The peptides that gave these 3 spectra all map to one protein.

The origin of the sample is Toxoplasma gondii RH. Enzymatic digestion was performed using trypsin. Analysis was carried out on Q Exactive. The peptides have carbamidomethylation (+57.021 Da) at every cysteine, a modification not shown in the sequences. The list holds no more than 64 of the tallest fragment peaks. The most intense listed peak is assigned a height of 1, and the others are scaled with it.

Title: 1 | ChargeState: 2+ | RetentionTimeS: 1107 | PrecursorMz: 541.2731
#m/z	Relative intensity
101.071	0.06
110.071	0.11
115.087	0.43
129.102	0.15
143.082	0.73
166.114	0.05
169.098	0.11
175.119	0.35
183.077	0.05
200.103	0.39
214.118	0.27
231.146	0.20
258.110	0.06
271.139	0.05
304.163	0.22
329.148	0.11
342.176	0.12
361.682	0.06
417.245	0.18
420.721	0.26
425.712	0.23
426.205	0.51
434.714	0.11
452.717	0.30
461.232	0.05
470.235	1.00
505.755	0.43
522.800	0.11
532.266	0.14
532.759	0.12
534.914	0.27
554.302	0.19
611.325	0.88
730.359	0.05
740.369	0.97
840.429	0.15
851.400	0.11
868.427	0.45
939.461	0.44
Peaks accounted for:
mz,ion
175.119,y1
304.163,y2
417.245,y3
554.302,y4
611.325,y5
740.369,y6
868.427,y7
434.714,y7++
939.461,y8
470.235,y8++
505.755,y9++
143.082,b2
214.118,b3
342.176,b4
361.682,y6-H2O++
851.400,y7-NH3
425.712,y7-H2O++
426.205,y7-NH3++
461.232,y8-H2O++
115.087,a2
532.266,precursor-H2O++
532.759,precursor-NH3++
200.103,int. AQ
258.110,int. QE
271.139,int. AAQ
329.148,int. AQE
101.071,imm Q
110.071,imm H
Likeliest peptide: AAAQEGHLER, probability 99%

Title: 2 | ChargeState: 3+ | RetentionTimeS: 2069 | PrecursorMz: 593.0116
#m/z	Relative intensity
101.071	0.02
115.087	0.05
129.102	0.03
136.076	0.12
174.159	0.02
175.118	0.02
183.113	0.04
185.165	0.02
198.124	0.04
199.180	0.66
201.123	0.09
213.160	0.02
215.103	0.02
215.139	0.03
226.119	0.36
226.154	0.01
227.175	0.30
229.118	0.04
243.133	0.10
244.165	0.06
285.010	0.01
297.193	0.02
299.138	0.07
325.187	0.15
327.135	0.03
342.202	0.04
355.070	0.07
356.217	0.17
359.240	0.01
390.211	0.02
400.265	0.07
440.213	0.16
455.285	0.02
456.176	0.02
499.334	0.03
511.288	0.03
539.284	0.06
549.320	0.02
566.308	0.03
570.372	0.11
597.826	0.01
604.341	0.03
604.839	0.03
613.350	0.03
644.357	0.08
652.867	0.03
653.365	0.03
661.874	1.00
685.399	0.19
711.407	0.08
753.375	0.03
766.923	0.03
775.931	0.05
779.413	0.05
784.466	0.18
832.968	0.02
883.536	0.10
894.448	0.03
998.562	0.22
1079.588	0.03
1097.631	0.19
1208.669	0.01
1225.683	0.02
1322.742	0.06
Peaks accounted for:
mz,ion
244.165,y2
400.265,y3
499.334,y4
570.372,y5
685.399,y6
784.466,y7
883.536,y8
998.562,y9
1097.631,y10
549.320,y10++
1225.683,y11
613.350,y11++
1322.742,y12
661.874,y12++
711.407,y13++
775.931,y14++
227.175,b2
356.217,b3
455.285,b4
129.102,y1-H2O
226.154,y2-H2O
1208.669,y11-NH3
604.341,y11-H2O++
604.839,y11-NH3++
652.867,y12-H2O++
653.365,y12-NH3++
766.923,y14-H2O++
199.180,a2
198.124,int. PQ-CO
201.123,int. EV-CO
215.103,int. VD
215.139,int. IE-CO
226.119,int. PQ
229.118,int. EV
243.133,int. IE
325.187,int. VPQ
342.202,int. IEV
440.213,int. PQVD
539.284,int. PQVDV
101.071,imm Q
Likeliest peptide: IIEVPQVDVVDAVRPK, probability 99%

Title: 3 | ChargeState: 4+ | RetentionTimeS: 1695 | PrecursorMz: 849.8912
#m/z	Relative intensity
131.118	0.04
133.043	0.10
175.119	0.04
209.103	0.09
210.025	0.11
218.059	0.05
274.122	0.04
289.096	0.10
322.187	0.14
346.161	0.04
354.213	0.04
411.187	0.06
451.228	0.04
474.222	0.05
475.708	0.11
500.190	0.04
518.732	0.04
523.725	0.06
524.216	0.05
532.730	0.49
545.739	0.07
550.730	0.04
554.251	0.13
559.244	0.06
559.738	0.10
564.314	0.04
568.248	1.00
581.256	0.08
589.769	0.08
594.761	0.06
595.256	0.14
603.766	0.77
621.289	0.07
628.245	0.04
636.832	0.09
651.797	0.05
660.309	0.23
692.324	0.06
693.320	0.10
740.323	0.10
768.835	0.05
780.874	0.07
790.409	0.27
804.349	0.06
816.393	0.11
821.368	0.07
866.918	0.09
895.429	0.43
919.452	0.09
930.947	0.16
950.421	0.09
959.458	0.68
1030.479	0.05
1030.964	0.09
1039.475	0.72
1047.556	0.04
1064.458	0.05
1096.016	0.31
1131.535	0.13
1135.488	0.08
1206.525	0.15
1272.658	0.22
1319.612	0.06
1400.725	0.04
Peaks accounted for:
mz,ion
175.119,y1
322.187,y2
451.228,y3
564.314,y4
790.409,y6
919.452,y7
1272.658,y10
636.832,y10++
1400.725,y12
780.874,y13++
816.393,y14++
866.918,y15++
895.429,y16++
930.947,y17++
959.458,y18++
1039.475,y19++
693.320,y19+++
1096.016,y20++
1131.535,y21++
209.103,b2
346.161,b3
474.222,b4
621.289,b5
692.324,b6
821.368,b7
411.187,b7++
475.708,b8++
1064.458,b9
532.730,b9++
1135.488,b10
568.248,b10++
1206.525,b11
603.766,b11++
1319.612,b12
660.309,b12++
740.323,b13++
768.835,b14++
804.349,b15++
1030.964,y19-NH3++
523.725,b9-H2O++
524.216,b9-NH3++
559.244,b10-H2O++
559.738,b10-NH3++
594.761,b11-H2O++
595.256,b11-NH3++
651.797,b12-NH3++
218.059,int. CG
274.122,int. LC
289.096,int. CGA
354.213,int. PQK
133.043,imm C(cam)
Likeliest peptide: AHHQFAEENAALCGAGTACGAPQKEPEIEFR, probability 99%

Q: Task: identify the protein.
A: Alveolin domain containing intermediate filament IMC6 (BN1205_087265, A0A0F7UR59).

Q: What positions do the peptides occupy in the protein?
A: IIEVPQVDVVDAVRPK (144-159), AHHQFAEENAALCGAGTACGAPQKEPEIEFR (347-377), AAAQEGHLER (387-396).

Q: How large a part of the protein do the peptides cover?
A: The peptides cover 57 of the 444 residues, i.e. 13%.